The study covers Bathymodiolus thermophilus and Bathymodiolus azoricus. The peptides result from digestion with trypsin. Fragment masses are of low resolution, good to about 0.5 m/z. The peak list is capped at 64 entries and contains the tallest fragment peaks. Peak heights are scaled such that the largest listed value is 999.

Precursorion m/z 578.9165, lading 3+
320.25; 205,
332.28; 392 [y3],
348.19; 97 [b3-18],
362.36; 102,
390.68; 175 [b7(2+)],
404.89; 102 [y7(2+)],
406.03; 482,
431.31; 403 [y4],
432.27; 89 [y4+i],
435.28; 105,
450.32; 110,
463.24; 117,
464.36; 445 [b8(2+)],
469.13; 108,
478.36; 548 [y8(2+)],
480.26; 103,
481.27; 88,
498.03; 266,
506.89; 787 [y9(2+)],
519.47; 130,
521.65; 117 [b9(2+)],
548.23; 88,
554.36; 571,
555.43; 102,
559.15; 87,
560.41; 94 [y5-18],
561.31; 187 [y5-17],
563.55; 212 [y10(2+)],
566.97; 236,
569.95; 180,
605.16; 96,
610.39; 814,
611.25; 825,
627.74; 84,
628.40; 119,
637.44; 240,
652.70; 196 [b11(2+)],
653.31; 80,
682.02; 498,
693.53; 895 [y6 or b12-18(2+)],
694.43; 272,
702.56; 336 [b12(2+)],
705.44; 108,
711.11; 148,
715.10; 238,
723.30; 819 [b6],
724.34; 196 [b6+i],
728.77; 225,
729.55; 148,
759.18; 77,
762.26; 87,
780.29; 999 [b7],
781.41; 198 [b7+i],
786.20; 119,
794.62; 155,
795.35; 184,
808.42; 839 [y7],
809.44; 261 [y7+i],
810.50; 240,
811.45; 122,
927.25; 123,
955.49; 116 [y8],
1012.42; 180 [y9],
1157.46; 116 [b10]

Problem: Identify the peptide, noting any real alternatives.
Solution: AM[+15.9949]M[+15.9949]DEIGFDDFVNAK - 99%

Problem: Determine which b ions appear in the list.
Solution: b6, b7, b8, b9, b10, b11 and b12.

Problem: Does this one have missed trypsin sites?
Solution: Missed cleavages: none.